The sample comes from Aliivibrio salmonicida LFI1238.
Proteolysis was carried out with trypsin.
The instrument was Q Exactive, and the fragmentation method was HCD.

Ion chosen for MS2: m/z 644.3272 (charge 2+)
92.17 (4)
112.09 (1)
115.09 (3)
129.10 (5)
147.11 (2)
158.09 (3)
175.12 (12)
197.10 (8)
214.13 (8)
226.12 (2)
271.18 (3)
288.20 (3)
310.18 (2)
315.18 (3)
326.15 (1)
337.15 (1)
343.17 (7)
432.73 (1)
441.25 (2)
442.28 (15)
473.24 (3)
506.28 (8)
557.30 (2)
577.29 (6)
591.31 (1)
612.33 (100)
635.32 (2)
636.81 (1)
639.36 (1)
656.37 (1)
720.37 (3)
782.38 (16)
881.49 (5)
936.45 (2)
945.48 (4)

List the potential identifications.
GREPQVDAM[Oxidation]LR 99%

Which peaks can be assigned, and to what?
[(612.33, "prec-CH4SO++"), (782.38, "b7"), (442.28, "y4-CH4SO"), (175.12, "y1"), (506.28, "y4"), (214.13, "b2"), (197.10, "b2-NH3"), (343.17, "b3"), (881.49, "y8-CH4SO"), (945.48, "y8"), (315.18, "a3"), (288.20, "y2"), (158.09, "y1-NH3"), (271.18, "y2-NH3"), (720.37, "y6"), (473.24, "y8++"), (441.25, "y8-CH4SO++"), (635.32, "prec-H2O++"), (557.30, "y5-CH4SO"), (936.45, "b9-CH4SO"), (112.09, "immonium R-NH3"), (656.37, "y6-CH4SO"), (326.15, "b3-NH3")]

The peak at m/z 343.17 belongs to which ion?
m/z 343.17 corresponds to b3, i.e. the first 3 residues (GRE), charge 1+.